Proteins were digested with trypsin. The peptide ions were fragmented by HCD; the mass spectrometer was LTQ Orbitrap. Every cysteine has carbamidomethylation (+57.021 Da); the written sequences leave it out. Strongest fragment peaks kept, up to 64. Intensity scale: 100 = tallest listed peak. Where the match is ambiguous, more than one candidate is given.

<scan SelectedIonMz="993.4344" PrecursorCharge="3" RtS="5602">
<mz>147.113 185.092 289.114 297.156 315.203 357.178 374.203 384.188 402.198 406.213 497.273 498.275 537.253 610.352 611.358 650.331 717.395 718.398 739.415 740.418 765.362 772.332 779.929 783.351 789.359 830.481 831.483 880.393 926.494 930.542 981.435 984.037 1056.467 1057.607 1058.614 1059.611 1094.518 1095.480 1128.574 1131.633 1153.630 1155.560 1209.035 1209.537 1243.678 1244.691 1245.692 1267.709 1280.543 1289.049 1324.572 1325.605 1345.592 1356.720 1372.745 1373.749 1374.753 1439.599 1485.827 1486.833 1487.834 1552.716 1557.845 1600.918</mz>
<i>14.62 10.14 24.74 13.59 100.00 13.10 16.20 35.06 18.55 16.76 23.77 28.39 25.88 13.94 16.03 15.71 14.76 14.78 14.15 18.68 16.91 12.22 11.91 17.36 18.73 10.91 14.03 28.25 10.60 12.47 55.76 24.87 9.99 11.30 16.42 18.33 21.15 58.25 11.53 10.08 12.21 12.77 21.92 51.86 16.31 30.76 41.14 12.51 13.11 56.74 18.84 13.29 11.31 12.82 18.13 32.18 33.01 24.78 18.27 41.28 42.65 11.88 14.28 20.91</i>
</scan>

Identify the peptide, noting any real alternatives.
SSNICNISCDKFLDDDLTDDIMCVK
Est. probability: 0.99

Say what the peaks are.
1095.480 y18++, 1289.049 y21++, 981.435 y8, 1209.537 y10, 384.188 b4-H2O, 880.393 y7, 537.253 y4, 1439.599 y12, 289.114 b3, 1209.035 y20++, 1094.518 y9, 1324.572 y11, 789.359 b7, 402.198 b4, 765.362 y6, 406.213 y3, 374.203 a4, 650.331 y5, 147.113 y1, 1280.543 y21-NH3++, 772.332 b7-NH3, 1345.592 y22++

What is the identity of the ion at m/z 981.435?
m/z 981.435 corresponds to y8, i.e. the last 8 residues (TDDIMCVK), charge 1+.